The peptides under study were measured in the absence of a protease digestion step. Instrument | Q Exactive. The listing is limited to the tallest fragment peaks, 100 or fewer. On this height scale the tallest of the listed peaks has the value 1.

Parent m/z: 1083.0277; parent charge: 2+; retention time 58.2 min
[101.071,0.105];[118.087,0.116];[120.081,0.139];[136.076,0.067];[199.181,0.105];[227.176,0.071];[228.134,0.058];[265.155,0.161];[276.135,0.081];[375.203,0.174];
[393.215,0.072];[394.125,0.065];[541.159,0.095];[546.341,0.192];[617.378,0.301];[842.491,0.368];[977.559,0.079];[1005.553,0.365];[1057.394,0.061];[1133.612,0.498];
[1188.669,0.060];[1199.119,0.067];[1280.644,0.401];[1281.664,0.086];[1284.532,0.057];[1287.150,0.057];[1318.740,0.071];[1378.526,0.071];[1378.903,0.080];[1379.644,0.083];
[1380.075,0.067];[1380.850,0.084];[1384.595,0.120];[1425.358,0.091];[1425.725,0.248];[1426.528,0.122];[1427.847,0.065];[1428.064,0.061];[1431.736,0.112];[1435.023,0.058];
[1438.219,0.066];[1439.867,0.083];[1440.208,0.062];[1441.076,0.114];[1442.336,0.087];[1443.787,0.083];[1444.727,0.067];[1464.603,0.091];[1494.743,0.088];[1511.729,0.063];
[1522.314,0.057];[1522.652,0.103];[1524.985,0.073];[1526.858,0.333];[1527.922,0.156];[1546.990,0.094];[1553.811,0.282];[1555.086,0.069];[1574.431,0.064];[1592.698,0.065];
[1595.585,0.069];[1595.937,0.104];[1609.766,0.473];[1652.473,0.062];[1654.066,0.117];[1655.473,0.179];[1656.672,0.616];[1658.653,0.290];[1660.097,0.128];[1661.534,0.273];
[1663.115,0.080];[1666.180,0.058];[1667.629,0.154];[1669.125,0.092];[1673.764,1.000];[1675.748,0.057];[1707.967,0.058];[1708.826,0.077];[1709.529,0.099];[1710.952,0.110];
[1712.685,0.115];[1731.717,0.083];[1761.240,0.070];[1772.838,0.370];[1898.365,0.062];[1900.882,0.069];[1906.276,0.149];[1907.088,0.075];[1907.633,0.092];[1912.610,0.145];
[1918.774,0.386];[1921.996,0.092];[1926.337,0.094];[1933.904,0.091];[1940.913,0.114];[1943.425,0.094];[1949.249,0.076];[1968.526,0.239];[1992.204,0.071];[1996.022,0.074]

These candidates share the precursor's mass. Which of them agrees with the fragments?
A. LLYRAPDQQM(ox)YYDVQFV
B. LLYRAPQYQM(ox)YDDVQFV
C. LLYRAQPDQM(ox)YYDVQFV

LLYRAPQYQM(ox)YDDVQFV, choice B.

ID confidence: near certain
Explained peaks: 101.07: imm(Q) | 118.09: y1 | 120.08: imm(F) | 136.08: imm(Y) | 199.18: a2 | 227.18: b2 | 265.16: y2 | 375.20: y3-H2O | 393.22: y3 | 394.13: internal YDD | 541.16: internal M(ox)YDD | 546.34: b4 | 617.38: b5 | 842.49: b7 | 977.56: a8 | 1005.55: b8 | 1133.61: b9 | 1280.64: b10 | 1494.74: b12-CH4SO | 1609.77: b13-CH4SO | 1673.76: b13 | 1708.83: b14-CH4SO | 1772.84: b14 | 1900.88: b15